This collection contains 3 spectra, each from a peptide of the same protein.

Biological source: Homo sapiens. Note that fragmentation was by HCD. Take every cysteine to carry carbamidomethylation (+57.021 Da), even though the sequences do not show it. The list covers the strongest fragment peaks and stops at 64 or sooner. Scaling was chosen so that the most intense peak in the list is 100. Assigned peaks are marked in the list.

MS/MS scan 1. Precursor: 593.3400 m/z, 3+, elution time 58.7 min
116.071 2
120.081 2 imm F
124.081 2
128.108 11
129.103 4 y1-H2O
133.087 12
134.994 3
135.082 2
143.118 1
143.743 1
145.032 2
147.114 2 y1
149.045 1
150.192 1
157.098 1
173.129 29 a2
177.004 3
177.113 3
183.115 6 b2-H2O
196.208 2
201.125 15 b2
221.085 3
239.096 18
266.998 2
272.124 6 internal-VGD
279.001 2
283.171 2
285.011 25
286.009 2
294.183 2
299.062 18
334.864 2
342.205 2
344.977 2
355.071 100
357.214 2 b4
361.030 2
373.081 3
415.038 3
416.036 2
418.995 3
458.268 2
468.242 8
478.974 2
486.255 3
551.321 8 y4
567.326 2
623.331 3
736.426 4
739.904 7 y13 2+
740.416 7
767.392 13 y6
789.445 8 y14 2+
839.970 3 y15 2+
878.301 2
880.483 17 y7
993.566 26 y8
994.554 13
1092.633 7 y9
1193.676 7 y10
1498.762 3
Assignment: VTVGDLTVIITDFKEK (prob. 99%)

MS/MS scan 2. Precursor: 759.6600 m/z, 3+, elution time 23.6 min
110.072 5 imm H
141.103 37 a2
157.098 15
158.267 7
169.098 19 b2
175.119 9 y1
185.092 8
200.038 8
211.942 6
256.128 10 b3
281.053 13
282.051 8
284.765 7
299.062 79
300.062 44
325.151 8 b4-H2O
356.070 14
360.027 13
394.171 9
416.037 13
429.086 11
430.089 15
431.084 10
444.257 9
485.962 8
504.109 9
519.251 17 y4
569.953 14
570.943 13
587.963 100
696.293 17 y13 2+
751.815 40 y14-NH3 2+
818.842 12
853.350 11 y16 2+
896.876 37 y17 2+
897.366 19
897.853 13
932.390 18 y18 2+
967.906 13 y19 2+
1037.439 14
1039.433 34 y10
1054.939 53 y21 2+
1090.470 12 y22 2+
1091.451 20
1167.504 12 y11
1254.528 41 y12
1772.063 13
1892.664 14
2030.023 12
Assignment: PASSAASADQHSQSGSSSDNTER (prob. 99%)

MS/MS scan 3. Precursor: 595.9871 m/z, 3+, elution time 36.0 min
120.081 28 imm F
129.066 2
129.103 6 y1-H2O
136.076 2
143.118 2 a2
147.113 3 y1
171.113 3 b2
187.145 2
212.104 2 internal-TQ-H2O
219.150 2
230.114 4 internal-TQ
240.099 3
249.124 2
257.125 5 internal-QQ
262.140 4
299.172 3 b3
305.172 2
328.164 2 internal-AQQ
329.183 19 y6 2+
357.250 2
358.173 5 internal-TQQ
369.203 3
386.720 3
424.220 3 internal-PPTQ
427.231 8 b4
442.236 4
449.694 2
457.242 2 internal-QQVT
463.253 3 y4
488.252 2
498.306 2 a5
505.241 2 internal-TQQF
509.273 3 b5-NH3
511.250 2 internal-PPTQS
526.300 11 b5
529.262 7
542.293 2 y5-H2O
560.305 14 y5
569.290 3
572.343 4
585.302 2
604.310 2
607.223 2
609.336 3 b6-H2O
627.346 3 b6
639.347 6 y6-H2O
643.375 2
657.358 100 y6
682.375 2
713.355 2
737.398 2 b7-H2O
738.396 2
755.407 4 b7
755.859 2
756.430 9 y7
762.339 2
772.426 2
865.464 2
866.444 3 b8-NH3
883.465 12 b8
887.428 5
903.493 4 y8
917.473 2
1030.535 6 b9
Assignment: VAQQVTQQFVPPTQSK (prob. 99%)

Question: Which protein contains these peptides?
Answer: YY1-associated factor 2 (YAF2, Q8IY57).

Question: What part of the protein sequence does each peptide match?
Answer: VAQQVTQQFVPPTQSK (60-75), VTVGDLTVIITDFKEK (118-133), PASSAASADQHSQSGSSSDNTER (138-160).

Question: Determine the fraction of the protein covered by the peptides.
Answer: 31% coverage, from 55 of 180 residues.